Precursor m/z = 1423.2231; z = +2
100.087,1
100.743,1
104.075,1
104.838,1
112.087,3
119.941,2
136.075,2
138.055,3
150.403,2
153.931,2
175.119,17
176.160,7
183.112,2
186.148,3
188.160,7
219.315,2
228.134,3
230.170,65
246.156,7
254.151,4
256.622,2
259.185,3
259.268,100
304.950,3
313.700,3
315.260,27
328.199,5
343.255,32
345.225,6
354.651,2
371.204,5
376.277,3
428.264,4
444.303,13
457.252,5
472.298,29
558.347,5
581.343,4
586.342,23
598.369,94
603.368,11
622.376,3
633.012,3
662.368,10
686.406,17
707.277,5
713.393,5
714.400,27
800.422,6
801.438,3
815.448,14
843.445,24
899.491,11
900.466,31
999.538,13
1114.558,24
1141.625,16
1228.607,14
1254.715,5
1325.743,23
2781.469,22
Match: (tmt)-IENQEGVDNIDAILEVSDGLM(ox)VAR
Probability: 0.99
Modifications: a TMT 6/10/11-plex tag on the N-terminus and oxidation on M21 | Elemental formula: C117[13C]4H202N31[15N]O44S | Precursor error: -2.2 ppm | Bond coverage: 13 of 23 | Organism: Bacillus subtilis | Measured neutral mass: 2844.432 Da | Order not shown by the fragments: I10-D18, G19-M21
Ions assigned: 598.369 y6-CH4SO, 230.170 intact tag, 343.255 b1, 900.466 b6, 472.298 b2, 315.260 a1, 714.400 b4, 843.445 b5, 1114.558 b8, 586.342 b3, 1325.743 y13-CH4SO, 686.406 a4, 175.119 y1, 1141.625 y11-CH4SO, 1228.607 b9, 815.448 a5, 999.538 b7, 444.303 a2, 899.491 y9-CH4SO, 662.368 y6, 246.156 y2, 345.225 y3, 800.422 y15-H2O++, 713.393 y7-CH4SO, 558.347 a3, 328.199 y3-NH3, 1254.715 y12-CH4SO, 428.264 y4-CH4SO, 112.087 imm. R-NH3

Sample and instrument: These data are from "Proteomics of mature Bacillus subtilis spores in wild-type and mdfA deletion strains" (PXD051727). In terms of species, the sample is from Bacillus subtilis PY79. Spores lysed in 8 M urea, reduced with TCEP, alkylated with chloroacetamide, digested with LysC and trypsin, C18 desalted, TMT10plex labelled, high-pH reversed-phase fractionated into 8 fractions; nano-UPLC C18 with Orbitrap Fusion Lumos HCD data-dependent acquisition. The digestion used trypsin.